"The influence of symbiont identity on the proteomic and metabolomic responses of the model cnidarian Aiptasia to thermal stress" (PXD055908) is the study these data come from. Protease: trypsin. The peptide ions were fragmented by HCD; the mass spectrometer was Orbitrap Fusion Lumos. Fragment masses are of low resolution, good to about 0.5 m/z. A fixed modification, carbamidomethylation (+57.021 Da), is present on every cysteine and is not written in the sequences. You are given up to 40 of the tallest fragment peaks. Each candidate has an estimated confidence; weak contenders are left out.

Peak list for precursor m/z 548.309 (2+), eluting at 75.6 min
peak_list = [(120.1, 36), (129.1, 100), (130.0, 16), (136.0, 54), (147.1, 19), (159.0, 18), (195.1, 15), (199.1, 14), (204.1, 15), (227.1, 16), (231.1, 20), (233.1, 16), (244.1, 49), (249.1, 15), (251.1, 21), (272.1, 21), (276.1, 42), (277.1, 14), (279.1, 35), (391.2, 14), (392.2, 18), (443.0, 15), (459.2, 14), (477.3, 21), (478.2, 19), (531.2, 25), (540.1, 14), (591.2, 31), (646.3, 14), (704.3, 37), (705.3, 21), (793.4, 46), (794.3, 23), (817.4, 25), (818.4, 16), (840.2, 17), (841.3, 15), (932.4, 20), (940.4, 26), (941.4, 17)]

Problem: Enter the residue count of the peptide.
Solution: 9 residues.

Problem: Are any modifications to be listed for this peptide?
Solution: No.

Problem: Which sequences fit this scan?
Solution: YDILLSFPK
Estimated confidence: 99%

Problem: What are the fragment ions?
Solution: y1-H2O (129.1) | y2 (244.1) | y6 (704.3) | Imm-F (120.1) | b2 (279.1) | y5 (591.2) | y7 (817.4) | a2 (251.1) | b6 (705.3) | y8 (932.4) | y4 (478.2) | y1 (147.1) | b3 (392.2) | y7 iso1 (818.4) | y2-NH3 (227.1) | y3 (391.2)

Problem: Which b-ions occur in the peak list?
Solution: b2, b3 and b6.